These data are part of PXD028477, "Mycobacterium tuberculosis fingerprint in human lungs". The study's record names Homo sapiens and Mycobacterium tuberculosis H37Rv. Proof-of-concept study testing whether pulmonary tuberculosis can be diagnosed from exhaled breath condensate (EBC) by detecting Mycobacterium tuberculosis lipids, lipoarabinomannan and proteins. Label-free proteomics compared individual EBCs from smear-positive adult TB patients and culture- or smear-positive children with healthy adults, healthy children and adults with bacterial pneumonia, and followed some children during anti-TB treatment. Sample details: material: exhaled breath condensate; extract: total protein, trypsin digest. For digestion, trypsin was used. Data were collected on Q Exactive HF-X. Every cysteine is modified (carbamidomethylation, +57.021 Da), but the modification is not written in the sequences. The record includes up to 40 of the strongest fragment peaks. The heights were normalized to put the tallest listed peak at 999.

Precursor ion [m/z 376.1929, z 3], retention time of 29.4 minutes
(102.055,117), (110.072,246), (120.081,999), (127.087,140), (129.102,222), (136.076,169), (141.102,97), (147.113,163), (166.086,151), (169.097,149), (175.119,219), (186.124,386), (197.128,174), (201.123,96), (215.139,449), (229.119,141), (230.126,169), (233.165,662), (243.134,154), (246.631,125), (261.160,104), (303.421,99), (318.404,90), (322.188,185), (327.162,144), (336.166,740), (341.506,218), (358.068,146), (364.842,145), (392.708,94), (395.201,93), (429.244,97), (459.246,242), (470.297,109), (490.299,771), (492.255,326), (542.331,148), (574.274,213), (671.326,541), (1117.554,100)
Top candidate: NVEIPDHFR
Match confidence: 99%
Modifications: none; Formula: C50H75N15O15; Theoretical neutral mass: 1125.5567 Da; Error: +0.1 ppm; Explained intensity: 53%; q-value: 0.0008; Protein: Ribosome hibernation promotion factor (hpf, O05886); Position in protein: 27-35; Observed mass: 1125.557 Da; Residues whose order the peaks leave open: N1-E3
Peak labels: 120.08 is F immonium, 336.17 is y5^2+, 671.33 is y5, 215.14 is internal-EI-CO, 186.12 is a2, 110.07 is H immonium, 459.25 is y3, 175.12 is y1, 574.27 is y4, 322.19 is y2, 230.13 is y3^2+, 243.13 is internal-EI, 327.16 is y5-H2O^2+, 229.12 is internal-VE, 102.06 is E immonium, 201.12 is internal-VE-CO, 392.71 is y6^2+